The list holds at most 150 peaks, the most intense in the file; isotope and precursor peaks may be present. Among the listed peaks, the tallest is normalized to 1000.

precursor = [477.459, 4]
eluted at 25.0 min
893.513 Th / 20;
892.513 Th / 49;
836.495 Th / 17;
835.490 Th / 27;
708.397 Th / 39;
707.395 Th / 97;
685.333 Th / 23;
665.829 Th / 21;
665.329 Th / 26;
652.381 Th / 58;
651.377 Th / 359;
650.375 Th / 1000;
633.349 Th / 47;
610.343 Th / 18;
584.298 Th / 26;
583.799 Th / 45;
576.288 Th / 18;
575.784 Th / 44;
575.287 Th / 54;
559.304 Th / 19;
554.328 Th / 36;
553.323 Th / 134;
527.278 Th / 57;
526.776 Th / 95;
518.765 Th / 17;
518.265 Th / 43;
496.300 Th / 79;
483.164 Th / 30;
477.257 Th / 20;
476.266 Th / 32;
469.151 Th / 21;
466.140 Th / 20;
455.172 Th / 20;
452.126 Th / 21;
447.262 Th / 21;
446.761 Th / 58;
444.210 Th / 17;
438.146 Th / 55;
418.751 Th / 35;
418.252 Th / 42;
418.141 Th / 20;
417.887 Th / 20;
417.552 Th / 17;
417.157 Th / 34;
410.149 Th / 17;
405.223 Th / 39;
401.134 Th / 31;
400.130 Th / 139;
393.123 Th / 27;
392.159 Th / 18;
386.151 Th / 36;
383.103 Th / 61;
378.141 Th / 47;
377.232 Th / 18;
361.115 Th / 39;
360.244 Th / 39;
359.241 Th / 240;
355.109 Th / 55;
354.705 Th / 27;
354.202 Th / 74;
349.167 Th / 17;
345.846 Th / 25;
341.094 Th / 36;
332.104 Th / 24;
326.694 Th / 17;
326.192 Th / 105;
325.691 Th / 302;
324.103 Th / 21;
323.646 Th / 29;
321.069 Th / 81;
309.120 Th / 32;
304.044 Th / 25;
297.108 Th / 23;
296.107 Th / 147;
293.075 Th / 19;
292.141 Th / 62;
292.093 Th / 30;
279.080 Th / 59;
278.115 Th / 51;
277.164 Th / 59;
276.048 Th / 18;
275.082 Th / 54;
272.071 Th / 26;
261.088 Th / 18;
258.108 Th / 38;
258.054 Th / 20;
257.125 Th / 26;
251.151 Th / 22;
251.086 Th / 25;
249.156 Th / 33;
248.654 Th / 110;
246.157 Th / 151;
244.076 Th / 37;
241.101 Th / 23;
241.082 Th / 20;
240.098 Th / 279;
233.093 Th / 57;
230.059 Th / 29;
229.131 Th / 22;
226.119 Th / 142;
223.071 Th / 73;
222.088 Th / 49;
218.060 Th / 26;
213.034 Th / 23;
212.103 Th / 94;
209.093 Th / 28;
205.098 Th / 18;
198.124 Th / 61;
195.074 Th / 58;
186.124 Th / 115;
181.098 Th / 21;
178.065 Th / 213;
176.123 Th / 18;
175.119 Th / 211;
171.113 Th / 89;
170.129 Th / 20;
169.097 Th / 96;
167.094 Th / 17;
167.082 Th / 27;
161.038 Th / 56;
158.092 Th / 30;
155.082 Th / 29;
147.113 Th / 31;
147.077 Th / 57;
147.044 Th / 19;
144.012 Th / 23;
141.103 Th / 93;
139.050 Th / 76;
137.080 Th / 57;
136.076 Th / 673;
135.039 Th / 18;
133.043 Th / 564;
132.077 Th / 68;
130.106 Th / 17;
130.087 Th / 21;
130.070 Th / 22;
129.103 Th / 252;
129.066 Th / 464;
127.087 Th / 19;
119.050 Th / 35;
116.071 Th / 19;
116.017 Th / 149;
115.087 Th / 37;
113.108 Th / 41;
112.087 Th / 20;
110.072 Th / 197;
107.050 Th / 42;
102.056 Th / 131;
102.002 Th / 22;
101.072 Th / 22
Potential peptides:
1. EQC[Carbamidomethyl]C[Carbamidomethyl]YNC[Carbamidomethyl]GK[Carbamidomethyl]PGHLAR (0.75)
2. none of these (0.25)
Labelled peaks:
y1	175.119
y2	246.157
y3	359.241
y4	496.300
y4 2+	248.654
y5	553.323
y5 2+	277.164
y6	650.375
y6 2+	325.691
y7	835.490
y7 2+	418.252
y8	892.513
y8 2+	446.761
y9 2+	526.776
y10 2+	583.799
y11 2+	665.329
b2	258.108
b3	418.141
y1-NH3	158.092
y2-NH3	229.131
y6-NH3	633.349
y9-NH3 2+	518.265
y10-NH3 2+	575.287
b2-H2O	240.098
b2-NH3	241.082
b3-H2O	400.130
a1	102.056
PG-CO internal	127.087
PG internal	155.082
C[Carbamidomethyl]G internal	218.060
HL internal	251.151
NC[Carbamidomethyl] internal	275.082
YN internal	278.115
PGH internal	292.141
C[Carbamidomethyl]C[Carbamidomethyl]-CO internal	293.075
C[Carbamidomethyl]Y-CO internal	296.107
C[Carbamidomethyl]C[Carbamidomethyl] internal	321.069
C[Carbamidomethyl]Y internal	324.103
NC[Carbamidomethyl]G internal	332.104
PGHL internal	405.223
C[Carbamidomethyl]YN internal	438.146
PGHLA internal	476.266
K[Carbamidomethyl]PGH internal	477.257
Imm-Q	101.072
Imm-H	110.072
Imm-R-NH3	112.087
Imm-C(cam)	133.043
Imm-Y	136.076
Imm-Y 13C	137.080
y1 13C	176.123
b2-H2O 13C	241.101
y4 2+ 13C	249.156
C[Carbamidomethyl]Y-CO internal 13C	297.108
y6 2+ 13C	326.192
y6 2+ 13C2	326.694
y3 13C	360.244
b3-H2O 13C	401.134
y7 2+ 13C	418.751
y8 2+ 13C	447.262
y9-NH3 2+ 13C	518.765
y9 2+ 13C	527.278
y5 13C	554.328
y10-NH3 2+ 13C	575.784
y10-NH3 2+ 13C2	576.288
y10 2+ 13C	584.298
y6 13C	651.377
y6 13C2	652.381
y11 2+ 13C	665.829
y7 13C	836.495
y8 13C	893.513

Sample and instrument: This sample is of Homo sapiens origin. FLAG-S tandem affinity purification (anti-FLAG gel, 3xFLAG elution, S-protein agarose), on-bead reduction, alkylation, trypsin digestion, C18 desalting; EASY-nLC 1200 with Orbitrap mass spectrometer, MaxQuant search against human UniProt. Protein cleavage by trypsin. Data were collected with HCD fragmentation on Q Exactive.